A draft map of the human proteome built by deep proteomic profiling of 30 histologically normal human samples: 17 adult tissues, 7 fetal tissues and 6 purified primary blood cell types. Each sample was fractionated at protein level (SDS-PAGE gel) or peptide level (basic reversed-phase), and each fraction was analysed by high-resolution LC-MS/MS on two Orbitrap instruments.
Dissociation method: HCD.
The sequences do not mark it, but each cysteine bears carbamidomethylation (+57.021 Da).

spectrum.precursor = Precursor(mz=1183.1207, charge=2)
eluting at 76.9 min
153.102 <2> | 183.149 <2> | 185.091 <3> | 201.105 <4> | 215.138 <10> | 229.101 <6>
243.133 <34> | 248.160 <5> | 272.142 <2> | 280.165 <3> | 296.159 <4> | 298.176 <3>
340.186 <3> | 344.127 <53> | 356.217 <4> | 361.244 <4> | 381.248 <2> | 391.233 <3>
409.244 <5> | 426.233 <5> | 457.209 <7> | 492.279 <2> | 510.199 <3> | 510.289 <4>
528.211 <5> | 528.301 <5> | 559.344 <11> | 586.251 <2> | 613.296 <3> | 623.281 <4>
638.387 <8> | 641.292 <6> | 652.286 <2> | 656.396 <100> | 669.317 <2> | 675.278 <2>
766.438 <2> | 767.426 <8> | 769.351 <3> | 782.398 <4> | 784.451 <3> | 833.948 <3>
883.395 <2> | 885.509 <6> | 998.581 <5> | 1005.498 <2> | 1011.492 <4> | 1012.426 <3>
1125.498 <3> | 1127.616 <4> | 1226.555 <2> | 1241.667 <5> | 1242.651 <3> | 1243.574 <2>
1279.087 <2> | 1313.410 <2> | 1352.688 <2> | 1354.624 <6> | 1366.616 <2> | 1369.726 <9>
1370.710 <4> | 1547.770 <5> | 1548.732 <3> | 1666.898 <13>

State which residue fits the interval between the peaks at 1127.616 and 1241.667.
The step is 114.051; asparagine (N) has residue mass 114.043 and matches it.

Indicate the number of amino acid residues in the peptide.
Number of residues: 21.

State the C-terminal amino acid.
Lysine, written K.

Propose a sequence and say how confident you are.
IEIPMDPSIQNELTQPPTITK
Confidence in the match: very high
Close rivals: none in contention

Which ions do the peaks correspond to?
ion	m/z
PS internal	185.091
PM-CO internal	201.105
a2	215.138
PM internal	229.101
b2	243.133
y2	248.160
PSI-H2O internal	280.165
PPT internal	296.159
PSI internal	298.176
EIP internal	340.186
PMD internal	344.127
b3	356.217
y3	361.244
PPTI internal	409.244
PSIQ internal	426.233
IPMD internal	457.209
PPTIT internal	510.289
PMDPS internal	528.211
y5	559.344
y6-H2O	638.387
PMDPSI internal	641.292
y6	656.396
PSIQNE internal	669.317
y7-H2O	766.438
y7-NH3	767.426
y7	784.451
y15 2+	833.948
y8	885.509
y9	998.581
y10	1127.616
y11	1241.667
y12-NH3	1352.688
y12	1369.726
y15	1666.898